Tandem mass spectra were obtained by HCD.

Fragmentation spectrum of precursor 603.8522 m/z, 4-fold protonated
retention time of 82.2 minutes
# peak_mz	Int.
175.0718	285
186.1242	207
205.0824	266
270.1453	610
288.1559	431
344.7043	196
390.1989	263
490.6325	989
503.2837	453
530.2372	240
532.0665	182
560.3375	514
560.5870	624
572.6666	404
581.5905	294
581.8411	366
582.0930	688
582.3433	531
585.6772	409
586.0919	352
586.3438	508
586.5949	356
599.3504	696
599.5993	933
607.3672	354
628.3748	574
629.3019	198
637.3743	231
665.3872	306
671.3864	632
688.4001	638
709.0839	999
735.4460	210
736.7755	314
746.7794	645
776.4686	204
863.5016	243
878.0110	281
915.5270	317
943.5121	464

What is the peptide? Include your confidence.
SSLLEKGLDGAKKAVGGLGKLGKDA (confidence 99%)

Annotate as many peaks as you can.
mz,ion
709.0839,y22 3+
490.6325,y16 3+
599.5993,p-NH3 4+
599.3504,p-H2O 4+
582.0930,y24 4+
746.7794,y23 3+
688.4001,y7
671.3864,y21 3+
560.5870,y23 4+ M+1
270.1453,b3-H2O
628.3748,y20 3+
582.3433,y24 4+ M+1
560.3375,y23 4+
943.5121,b9
503.2837,y5
288.1559,b3
585.6772,y19 3+
607.3672,y13 2+
915.5270,y10
736.7755,b23 3+
175.0718,b2
878.0110,y19 2+
205.0824,y2
390.1989,y4
637.3743,b20 3+
735.4460,y16 2+
186.1242,int(KG)
344.7043,y7 2+
532.0665,y22 4+